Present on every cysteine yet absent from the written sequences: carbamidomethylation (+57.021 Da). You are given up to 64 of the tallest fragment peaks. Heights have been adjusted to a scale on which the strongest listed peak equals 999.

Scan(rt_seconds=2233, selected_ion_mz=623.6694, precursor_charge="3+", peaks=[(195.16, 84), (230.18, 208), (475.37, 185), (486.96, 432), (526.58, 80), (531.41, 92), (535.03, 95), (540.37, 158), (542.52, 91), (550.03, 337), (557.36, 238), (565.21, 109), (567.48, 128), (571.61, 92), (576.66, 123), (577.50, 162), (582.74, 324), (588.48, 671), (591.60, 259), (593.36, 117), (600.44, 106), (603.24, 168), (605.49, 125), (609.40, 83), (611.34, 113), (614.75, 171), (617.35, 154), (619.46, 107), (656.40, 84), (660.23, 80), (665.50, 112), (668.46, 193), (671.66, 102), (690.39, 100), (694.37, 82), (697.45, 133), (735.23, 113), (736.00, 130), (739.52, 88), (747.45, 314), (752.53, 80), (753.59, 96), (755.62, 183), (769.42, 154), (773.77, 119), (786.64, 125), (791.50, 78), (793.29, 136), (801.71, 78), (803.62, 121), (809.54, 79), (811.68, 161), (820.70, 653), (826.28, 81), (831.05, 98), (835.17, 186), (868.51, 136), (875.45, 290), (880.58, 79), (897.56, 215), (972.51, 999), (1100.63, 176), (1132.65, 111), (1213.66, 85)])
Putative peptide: TQGLQKLQPGAGSQGATAR
Confidence in the match: confident
Not ruled out: none in contention
Mods: none | Bond coverage: 11 of 18 | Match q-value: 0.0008 | Organism: Pogona vitticeps | Observed mass: 1867.986 Da | Order not shown by the fragments: T1-Q2, G3-Q5, G15-R19
Ion assignments: 230.18 [b2], 475.37 [y5], 486.96 [y11^2+], 526.58 [b10^2+], 603.24 [y6], 656.40 [b6], 671.66 [y14^2+], 690.39 [y7], 747.45 [y8], 769.42 [b7], 803.62 [b17-18^2+], 820.70 [y17^2+], 875.45 [y10], 880.58 [b8-17], 897.56 [b8], 972.51 [y11], 1100.63 [y12], 1213.66 [y13]

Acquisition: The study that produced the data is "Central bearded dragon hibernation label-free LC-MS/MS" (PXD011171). Source organism: Pogona vitticeps. The peptides come from proteins digested with trypsin. The spectra were recorded on Orbitrap Fusion Lumos. The fragment scans are low resolution (about ±0.5 m/z).